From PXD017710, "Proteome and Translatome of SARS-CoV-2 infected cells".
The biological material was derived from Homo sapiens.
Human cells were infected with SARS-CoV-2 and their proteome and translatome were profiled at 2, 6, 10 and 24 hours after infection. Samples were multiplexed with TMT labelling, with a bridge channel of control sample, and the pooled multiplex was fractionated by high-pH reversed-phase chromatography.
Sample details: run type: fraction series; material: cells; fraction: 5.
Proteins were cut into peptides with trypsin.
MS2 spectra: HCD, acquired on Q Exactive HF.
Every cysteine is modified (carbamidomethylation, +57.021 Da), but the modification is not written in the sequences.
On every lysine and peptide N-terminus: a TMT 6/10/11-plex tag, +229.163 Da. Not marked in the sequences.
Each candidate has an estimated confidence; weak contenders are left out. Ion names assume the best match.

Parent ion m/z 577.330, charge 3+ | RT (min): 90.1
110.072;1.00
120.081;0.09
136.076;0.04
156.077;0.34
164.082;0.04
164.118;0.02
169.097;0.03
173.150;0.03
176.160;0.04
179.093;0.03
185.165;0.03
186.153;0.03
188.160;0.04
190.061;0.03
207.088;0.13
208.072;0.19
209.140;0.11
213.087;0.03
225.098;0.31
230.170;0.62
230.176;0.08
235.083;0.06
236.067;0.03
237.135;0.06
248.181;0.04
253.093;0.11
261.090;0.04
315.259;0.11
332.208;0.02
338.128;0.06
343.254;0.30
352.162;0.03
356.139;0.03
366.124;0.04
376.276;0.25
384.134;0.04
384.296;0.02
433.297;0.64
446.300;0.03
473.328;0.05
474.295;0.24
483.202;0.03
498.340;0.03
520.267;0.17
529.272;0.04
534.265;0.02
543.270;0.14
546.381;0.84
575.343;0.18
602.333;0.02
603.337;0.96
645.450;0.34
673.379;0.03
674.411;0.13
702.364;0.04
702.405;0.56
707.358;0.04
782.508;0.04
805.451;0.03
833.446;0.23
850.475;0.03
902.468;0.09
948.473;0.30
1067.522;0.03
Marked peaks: 110.072 [imm. H] | 209.140 [internal-HV-CO] | 225.098 [internal-N(+0.98)H-CO] | 230.170 [tag ion] | 237.135 [internal-HV] | 253.093 [internal-N(+0.98)H] | 261.090 [internal-ME] | 315.259 [a1] | 343.254 [b1] | 352.162 [internal-N(+0.98)HV] | 376.276 [y1] | 384.134 [internal-MN(+0.98)H] | 433.297 [y2] | 446.300 [a2] | 474.295 [b2] | 483.202 [internal-VMN(+0.98)H] | 534.265 [b7-H2O++] | 543.270 [b7++] | 546.381 [y3] | 575.343 [a3] | 603.337 [b3] | 645.450 [y4] | 674.411 [a4] | 702.405 [b4] | 782.508 [y5] | 805.451 [a5] | 833.446 [b5] | 948.473 [b6] | 1067.522 [b7-H2O]
Candidates, best first:
#1 LMEVMN(+0.98)HVLGK - confident
Mods: deamidation on N6 | Chemical formula: C71[13C]8H134N16[15N]2O20S2 | Theoretical neutral mass: 1728.9672 Da | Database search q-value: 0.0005 | Source protein: Villin-1 (VIL1, P09327) | Location: 222-232